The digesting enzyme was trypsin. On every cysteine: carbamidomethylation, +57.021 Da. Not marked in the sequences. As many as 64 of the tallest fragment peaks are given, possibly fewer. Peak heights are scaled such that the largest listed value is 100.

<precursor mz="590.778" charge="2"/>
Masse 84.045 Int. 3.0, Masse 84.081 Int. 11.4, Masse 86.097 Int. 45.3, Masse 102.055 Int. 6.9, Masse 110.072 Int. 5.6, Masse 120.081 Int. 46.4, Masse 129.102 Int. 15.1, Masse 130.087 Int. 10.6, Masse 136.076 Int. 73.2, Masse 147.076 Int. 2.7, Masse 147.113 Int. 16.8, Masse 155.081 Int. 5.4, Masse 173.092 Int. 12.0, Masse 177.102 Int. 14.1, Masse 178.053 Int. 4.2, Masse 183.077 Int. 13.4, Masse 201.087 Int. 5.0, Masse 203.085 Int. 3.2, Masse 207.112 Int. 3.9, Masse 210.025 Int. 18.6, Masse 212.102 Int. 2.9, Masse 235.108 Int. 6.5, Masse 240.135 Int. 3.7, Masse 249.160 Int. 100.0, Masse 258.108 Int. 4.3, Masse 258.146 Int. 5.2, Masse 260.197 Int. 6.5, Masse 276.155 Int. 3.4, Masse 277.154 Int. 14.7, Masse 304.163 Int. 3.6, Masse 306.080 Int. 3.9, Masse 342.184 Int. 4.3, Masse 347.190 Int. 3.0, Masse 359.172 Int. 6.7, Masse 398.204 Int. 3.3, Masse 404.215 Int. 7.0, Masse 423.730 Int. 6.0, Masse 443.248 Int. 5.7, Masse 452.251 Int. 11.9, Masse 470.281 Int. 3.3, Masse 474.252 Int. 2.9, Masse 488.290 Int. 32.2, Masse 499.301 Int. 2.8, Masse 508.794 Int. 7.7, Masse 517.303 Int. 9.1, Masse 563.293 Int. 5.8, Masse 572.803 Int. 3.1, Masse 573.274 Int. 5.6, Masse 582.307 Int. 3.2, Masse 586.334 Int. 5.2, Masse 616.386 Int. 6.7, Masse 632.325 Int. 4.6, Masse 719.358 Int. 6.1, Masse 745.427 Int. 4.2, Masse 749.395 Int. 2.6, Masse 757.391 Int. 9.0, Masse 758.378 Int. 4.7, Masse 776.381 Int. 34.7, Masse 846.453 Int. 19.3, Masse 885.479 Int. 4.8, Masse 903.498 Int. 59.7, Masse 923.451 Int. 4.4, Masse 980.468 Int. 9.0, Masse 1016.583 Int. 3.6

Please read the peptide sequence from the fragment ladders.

Neutral mass 1179.541 Da (precursor m/z 590.778, 2+).

We read the y series from the C-terminus, starting from water plus a proton (19.018):
y1 147.113: +128.095 = K
y2 276.155: +129.042 = E
y3 347.190: +71.035 = A
y4 404.215: +57.025 = G
y5 517.303: +113.088 = L/I
y6 632.325: +115.022 = D
y7 719.358: +87.033 = S
y8 776.381: +57.023 = G
y9 923.451: +147.070 = F
y10 980.468: +57.017 = G
Subtracting the last y ion from MH+: 200.08 = a gap that could be A + E

b-ion series, N-terminus onward, starting at 1.007 (a proton):
b2 201.087: +200.080 = a gap that could be A + E
b3 258.108: +57.021 = G

That gives [gap 200.080]GFGSDLGAEK; these steps do not settle the rest. Each L may be isoleucine.

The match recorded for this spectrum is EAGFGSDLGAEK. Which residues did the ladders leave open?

EA weighs 200.080, for the gap of 200.080.
The peptide's calculated mass is 1179.541 Da.

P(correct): 99%
Annotation: 147.113 y1, 276.155 y2, 347.190 y3, 404.215 y4, 517.303 y5, 632.325 y6, 719.358 y7, 776.381 y8, 923.451 y9, 980.468 y10, 201.087 b2, 258.108 b3, 129.102 y1-H2O, 130.087 y1-NH3, 258.146 y2-H2O, 758.378 y8-H2O, 183.077 b2-H2O, 102.055 a1, 173.092 a2, 84.045 immonium E-H2O, 84.081 immonium K-NH3, 86.097 immonium L/I, 120.081 immonium F